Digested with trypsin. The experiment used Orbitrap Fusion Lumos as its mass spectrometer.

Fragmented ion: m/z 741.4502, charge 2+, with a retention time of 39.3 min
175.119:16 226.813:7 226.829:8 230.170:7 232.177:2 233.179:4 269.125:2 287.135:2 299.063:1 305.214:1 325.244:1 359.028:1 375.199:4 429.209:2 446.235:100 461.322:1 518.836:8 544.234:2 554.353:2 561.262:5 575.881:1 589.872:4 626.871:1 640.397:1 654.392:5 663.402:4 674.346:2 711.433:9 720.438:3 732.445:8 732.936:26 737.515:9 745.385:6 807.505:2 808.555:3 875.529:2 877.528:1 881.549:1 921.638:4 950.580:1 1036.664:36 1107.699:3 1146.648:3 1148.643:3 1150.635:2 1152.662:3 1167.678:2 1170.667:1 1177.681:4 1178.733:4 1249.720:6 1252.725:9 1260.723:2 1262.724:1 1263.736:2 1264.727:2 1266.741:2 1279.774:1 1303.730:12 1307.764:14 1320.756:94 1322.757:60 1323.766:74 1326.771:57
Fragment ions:
ion	m/z
y1	175.12
y3	375.20
y4	446.24
y5	561.26
y6	674.35
y7	745.39
b1	737.52
b2	808.56
b3	921.64
b4	1036.66
b4^2	518.84
b5	1107.70
b5^2	554.35
b6	1178.73
b6^2	589.87
b7^2	654.39
y2-NH3	287.14
y4-NH3	429.21
y5-NH3	544.23
p-H2O^2	732.45
p-NH3^2	732.94
cleaved tag	305.21
ID: [+304.2071]-K[+304.2071]AIDAAER
Estimated confidence: near certain, 99%
Modified residues: a TMTpro tag on the N-terminus and a TMTpro tag on K1 | Elemental formula: C52[13C]14H114N14[15N]4O19 | Monoisotopic mass: 1480.8859 Da | Mass error: -0.0 ppm | Share of listed intensity explained: 38% | Measured neutral mass: 1480.886 Da